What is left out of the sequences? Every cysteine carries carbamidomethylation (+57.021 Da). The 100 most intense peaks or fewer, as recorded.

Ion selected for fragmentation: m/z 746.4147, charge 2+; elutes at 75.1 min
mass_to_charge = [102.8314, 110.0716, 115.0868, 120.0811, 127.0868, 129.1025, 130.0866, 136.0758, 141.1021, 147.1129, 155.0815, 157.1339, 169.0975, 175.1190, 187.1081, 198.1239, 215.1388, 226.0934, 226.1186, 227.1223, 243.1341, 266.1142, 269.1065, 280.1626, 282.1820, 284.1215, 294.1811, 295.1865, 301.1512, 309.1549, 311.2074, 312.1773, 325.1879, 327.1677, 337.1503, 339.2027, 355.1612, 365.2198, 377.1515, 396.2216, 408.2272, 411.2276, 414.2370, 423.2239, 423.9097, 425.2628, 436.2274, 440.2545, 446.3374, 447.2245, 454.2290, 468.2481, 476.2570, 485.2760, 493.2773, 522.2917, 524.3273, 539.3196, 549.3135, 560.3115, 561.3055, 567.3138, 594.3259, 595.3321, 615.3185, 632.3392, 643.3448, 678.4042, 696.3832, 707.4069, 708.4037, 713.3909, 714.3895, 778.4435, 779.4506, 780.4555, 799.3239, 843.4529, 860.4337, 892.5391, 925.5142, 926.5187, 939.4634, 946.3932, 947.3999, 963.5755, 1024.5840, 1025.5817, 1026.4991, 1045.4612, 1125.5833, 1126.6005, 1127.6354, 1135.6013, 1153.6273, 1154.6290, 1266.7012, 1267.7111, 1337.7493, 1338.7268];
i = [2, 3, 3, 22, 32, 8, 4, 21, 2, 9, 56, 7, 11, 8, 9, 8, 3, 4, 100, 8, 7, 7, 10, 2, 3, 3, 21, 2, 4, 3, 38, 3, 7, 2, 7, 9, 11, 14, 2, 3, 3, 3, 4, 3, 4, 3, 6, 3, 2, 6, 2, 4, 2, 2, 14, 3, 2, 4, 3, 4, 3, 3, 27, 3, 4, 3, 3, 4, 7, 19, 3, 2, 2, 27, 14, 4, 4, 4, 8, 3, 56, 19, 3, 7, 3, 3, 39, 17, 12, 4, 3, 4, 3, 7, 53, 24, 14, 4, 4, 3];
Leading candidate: GPAIEVFALTQAFK
Posterior probability: 0.99
Modified residues: none
Formula: C71H110N16O19
Calculated monoisotopic mass: 1490.8133 Da
Error: +1.0 ppm
Share of listed intensity explained: 74%
Bonds covered: 12 of 13
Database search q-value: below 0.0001
Protein match: Aspartate aminotransferase, cytoplasmic (Got1, Q8IHB4)
Location: 42-55
Organism: Drosophila melanogaster
Neutral mass: 1490.815 Da
Stretches of unproven order: G1-P2
Interpreted peaks: 120.0811 (Imm-F); 127.0868 (a2); 129.1025 (y1-H2O); 130.0866 (y1-NH3); 141.1021 (int. PA-CO); 147.1129 (y1); 155.0815 (b2); 169.0975 (int. PA); 198.1239 (a3); 215.1388 (int. LT); 226.1186 (b3); 227.1223 (b3 isotope); 243.1341 (int. IE); 282.1820 (int. PAI); 294.1811 (y2); 295.1865 (y2 isotope); 301.1512 (int. TQA); 311.2074 (a4); 339.2027 (b4); 365.2198 (y3); 414.2370 (int. ALTQ); 447.2245 (int. EVFA); 468.2481 (b5); 493.2773 (y4); 539.3196 (a6); 567.3138 (b6); 594.3259 (y5); 595.3321 (y5 isotope); 707.4069 (y6); 708.4037 (y6 isotope); 714.3895 (b7); 778.4435 (y7); 779.4506 (y7 isotope); 780.4555 (y7 2nd isotope); 925.5142 (y8); 926.5187 (y8 isotope); 1024.5840 (y9); 1025.5817 (y9 isotope); 1153.6273 (y10); 1154.6290 (y10 isotope); 1266.7012 (y11); 1267.7111 (y11 isotope); 1337.7493 (y12)

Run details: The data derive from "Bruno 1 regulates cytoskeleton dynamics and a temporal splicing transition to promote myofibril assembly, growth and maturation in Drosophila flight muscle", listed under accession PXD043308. The sample originates from Drosophila melanogaster. Sample conditions: material: flight muscle. Cleavage enzyme: trypsin. Recorded with HCD fragmentation (instrument: Q Exactive HF).